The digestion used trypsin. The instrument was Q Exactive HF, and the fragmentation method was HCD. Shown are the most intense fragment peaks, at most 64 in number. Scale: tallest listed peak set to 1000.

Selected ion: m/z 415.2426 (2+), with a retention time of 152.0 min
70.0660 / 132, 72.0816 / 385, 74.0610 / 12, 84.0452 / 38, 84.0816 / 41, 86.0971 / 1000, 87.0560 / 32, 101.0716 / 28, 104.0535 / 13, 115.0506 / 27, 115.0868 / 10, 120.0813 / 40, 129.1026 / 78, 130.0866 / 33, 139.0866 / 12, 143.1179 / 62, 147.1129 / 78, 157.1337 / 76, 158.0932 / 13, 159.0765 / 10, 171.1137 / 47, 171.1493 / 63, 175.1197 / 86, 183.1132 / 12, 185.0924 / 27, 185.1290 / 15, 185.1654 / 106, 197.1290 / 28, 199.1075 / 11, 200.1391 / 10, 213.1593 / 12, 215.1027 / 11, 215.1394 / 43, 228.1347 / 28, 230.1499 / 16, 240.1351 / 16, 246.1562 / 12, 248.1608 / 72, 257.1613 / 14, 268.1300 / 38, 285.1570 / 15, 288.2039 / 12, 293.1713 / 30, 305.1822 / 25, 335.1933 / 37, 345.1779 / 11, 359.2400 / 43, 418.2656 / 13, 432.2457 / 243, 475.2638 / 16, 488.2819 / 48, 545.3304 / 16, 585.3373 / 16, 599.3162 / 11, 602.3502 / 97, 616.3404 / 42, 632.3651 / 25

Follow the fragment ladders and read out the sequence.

For the precursor at m/z 415.2426 in charge state 2+, the neutral mass is 828.471 Da.

The y ions, taken from the C-terminus, build up from water plus a proton (19.018):
y1 147.1129: +128.0951 = K
y2 248.1608: +101.0479 = T
y3 335.1933: +87.0325 = S
y4 432.2457: +97.0524 = P
y5 545.3304: +113.0847 = L/I
y6 602.3502: +57.0198 = G
Taking the last y ion from MH+ leaves 227.13 = a gap that could be A + R, or L/I + N, or Q + V

b series | from N-terminus | start H+ (1.007):
b 115.0506: +114.0433 = maybe N, or G + G
b 228.1347: +113.0841 = L/I
b 285.1570: +57.0223 = G

Partial sequence: [114.0433 Da]LGLPSTK. Any L could be I.

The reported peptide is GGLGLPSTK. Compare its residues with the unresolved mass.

- GG: calculated 114.043, observed 114.0433
Whole peptide: calculated 828.471 Da, measured 828.471.

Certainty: 99%
What each peak is: immonium P = 70.0660; immonium T = 74.0610; immonium K-17 = 84.0816; immonium L/I = 86.0971; a2 = 87.0560; b2 = 115.0506; y1-18 = 129.1026; y1-17 = 130.0866; internal GL-28 = 143.1179; y1 = 147.1129; internal GL = 171.1137; internal PS = 185.0924; a3 = 200.1391; b3 = 228.1347; y2-18 = 230.1499; y2 = 248.1608; a4 = 257.1613; b4 = 285.1570; y3 = 335.1933; y4 = 432.2457; y5 = 545.3304; y6 = 602.3502